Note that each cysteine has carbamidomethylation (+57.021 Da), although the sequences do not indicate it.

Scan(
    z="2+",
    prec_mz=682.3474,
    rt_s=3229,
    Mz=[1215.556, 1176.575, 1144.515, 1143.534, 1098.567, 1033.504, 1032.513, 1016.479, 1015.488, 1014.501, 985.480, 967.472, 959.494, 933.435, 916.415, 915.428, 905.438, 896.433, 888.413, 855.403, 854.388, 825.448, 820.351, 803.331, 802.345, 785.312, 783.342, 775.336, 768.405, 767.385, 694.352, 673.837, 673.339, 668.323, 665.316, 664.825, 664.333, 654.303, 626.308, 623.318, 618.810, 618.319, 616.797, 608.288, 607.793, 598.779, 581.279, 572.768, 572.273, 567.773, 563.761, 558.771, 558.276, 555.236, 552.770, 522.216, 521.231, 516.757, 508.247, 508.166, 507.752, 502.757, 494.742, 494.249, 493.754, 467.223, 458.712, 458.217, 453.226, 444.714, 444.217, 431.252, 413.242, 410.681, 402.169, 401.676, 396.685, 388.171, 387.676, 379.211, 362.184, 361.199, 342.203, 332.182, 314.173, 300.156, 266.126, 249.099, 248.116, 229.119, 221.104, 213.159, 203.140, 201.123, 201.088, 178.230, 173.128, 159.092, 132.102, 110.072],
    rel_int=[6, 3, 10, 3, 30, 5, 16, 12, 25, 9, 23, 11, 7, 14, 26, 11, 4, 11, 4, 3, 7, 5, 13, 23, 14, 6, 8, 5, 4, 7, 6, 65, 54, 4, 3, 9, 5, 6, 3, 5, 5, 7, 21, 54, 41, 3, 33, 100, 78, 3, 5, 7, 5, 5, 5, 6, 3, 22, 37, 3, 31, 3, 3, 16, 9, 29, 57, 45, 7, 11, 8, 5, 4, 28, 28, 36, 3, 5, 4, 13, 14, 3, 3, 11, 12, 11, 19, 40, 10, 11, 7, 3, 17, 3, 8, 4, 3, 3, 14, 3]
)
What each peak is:
| m/z | ion |
|---|---|
| 132.102 | y(1) |
| 203.140 | y(2) |
| 332.182 | y(3) |
| 431.252 | y(4) |
| 825.448 | y(8) |
| 985.480 | y(9) |
| 1098.567 | y(10) |
| 618.319 | y(11)++ |
| 266.126 | b(2) |
| 379.211 | b(3) |
| 820.351 | b(7) |
| 410.681 | b(7)++ |
| 933.435 | b(8) |
| 467.223 | b(8)++ |
| 1032.513 | b(9) |
| 516.757 | b(9)++ |
| 581.279 | b(10)++ |
| 616.797 | b(11)++ |
| 314.173 | y(3)-H2O |
| 413.242 | y(4)-H2O |
| 967.472 | y(9)-H2O |
| 248.116 | b(2)-H2O |
| 249.099 | b(2)-NH3 |
| 361.199 | b(3)-H2O |
| 362.184 | b(3)-NH3 |
| 521.231 | b(4)-H2O |
| 522.216 | b(4)-NH3 |
| 802.345 | b(7)-H2O |
| 803.331 | b(7)-NH3 |
| 401.676 | b(7)-H2O++ |
| 402.169 | b(7)-NH3++ |
| 915.428 | b(8)-H2O |
| 916.415 | b(8)-NH3 |
| 458.217 | b(8)-H2O++ |
| 458.712 | b(8)-NH3++ |
| 1014.501 | b(9)-H2O |
| 1015.488 | b(9)-NH3 |
| 507.752 | b(9)-H2O++ |
| 508.247 | b(9)-NH3++ |
| 1143.534 | b(10)-H2O |
| 1144.515 | b(10)-NH3 |
| 572.273 | b(10)-H2O++ |
| 572.768 | b(10)-NH3++ |
| 1215.556 | b(11)-NH3 |
| 607.793 | b(11)-H2O++ |
| 608.288 | b(11)-NH3++ |
| 905.438 | a(8) |
| 673.339 | p-H2O++ |
| 673.837 | p-NH3++ |
| 201.088 | int. EA |
| 201.123 | int. VE-CO |
| 213.159 | int. LV |
| 229.119 | int. VE |
| 300.156 | int. VEA |
| 342.203 | int. LVE |
| 110.072 | H immonium |
Suggested sequence: QHLCGSHLVEAL, probability 99%
Monoisotopic mass: 1362.6714 Da
Bonds covered: 9 of 11
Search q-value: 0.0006
Observed mass: 1362.680 Da
Termini: one end was not made by the enzyme

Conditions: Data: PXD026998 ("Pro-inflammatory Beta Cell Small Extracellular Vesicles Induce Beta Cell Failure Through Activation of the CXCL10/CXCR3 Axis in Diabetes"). The sample is from Mus musculus. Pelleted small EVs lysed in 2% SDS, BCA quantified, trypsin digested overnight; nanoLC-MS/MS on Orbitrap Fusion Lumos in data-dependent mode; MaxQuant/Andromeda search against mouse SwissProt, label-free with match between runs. Digestion was done with trypsin. For these measurements the instrument was Orbitrap Fusion Lumos and fragmentation was done by HCD.